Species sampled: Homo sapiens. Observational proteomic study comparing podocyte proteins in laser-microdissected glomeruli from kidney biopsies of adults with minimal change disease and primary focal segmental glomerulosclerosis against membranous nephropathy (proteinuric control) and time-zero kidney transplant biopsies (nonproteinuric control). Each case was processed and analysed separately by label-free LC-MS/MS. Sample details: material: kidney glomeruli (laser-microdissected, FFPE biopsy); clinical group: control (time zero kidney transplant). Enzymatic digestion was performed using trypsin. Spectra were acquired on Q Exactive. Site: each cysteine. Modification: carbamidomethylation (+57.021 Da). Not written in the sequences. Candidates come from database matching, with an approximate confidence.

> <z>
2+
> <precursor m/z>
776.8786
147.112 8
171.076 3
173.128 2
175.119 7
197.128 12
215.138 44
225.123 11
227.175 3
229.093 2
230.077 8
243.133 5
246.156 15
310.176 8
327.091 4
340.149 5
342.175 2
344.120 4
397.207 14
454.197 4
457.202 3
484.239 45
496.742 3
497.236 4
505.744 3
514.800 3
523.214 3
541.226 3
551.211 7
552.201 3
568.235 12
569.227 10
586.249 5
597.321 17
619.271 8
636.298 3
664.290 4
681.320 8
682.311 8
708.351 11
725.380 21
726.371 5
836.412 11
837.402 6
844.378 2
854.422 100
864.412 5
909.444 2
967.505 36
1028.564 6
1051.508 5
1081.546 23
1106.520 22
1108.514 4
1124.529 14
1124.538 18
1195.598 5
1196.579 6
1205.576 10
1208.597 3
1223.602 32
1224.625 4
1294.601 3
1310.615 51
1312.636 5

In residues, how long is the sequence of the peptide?
13 residues in total.

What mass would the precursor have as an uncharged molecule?
The m/z less the proton mass (1.00728), all multiplied by 2, is 1551.743 Da.

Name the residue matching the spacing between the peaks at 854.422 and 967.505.
The difference is 113.083, which corresponds to leucine or isoleucine (L/I), residue mass 113.084.

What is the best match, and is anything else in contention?
EIDNNIEQISSYK
Confidence: firm

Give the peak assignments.
147.112: y1, 310.176: y2, 397.207: y3, 484.239: y4, 597.321: y5, 725.380: y6, 854.422: y7, 967.505: y8, 1081.546: y9, 1195.598: y10, 1310.615: y11, 243.133: b2, 586.249: b5, 708.351: y6-NH3, 836.412: y7-H2O, 837.402: y7-NH3, 225.123: b2-H2O, 340.149: b3-H2O, 568.235: b5-H2O, 681.320: b6-H2O, 1051.508: b9-H2O, 215.138: a2, 229.093: internal NN, 230.077: internal DN, 342.175: internal NNI, 344.120: internal DNN, 457.202: internal IDNN

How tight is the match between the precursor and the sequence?
Taking 776.8781 as the calculated m/z, the error equals +0.6 ppm.

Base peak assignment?
m/z 854.422 is y7: the last 7 residues (EQISSYK), charge 1+.

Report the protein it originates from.
Keratin, type I cytoskeletal 10 (KRT10, P13645), residues 350 to 362.